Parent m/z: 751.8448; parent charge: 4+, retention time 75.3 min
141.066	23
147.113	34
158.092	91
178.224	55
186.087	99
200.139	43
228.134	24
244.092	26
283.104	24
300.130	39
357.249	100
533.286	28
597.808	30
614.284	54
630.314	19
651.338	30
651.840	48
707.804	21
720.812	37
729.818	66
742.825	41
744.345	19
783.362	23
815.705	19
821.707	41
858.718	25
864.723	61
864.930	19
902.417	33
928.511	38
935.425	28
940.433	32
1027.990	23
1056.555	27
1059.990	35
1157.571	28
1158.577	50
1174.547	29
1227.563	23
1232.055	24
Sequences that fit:
  NANLEDTQNM(+15.99)EYKQDEHSDQQLPLK	firm
Mods: oxidation on M10; Monoisotopic mass: 3003.3516 Da; Mass error: -0.5 ppm; Intensity explained: 59%; Cleavages seen: 12 of 24; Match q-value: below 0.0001; Protein match: Protein ELYS (Ahctf1, Q8CJF7); Location: 1894-1918; Species: Mus musculus; Neutral mass: 3003.350 Da; Order not shown by the fragments: N1-A2, T7-Q8, N9-E11, Y12-D15, S18-L22, P23-L24
Assigned peaks: {"147.113": "y1", "158.092": "a2", "186.087": "b2", "200.139": "internal NL-28", "228.134": "internal NL", "244.092": "internal QD", "283.104": "b3-17", "300.130": "b3", "357.249": "y3", "533.286": "y9^2", "597.808": "y10^2", "783.362": "y19^3", "821.707": "y20^3", "864.723": "y21^3", "864.930": "y14^2", "902.417": "y22^3", "928.511": "y8", "940.433": "y23^3", "1027.990": "y17-64^2", "1059.990": "y17^2", "1174.547": "y19^2", "1232.055": "y20^2"}

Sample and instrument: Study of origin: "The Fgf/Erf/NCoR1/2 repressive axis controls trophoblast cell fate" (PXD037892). The sample analysed here came from Mus musculus. Conditions of this sample: strain: TSGFP trophoblast stem cell line; material: trophoblast stem cells; genotype: Tbl1x-3xFlag overexpression; treatment: PD0325901; dose: 3 µM; extract: anti-FLAG co-immunoprecipitation of nuclear extract, on-bead digest; method: Orbitrap Fusion Lumos. The peptides result from digestion with trypsin. Fragmentation | HCD.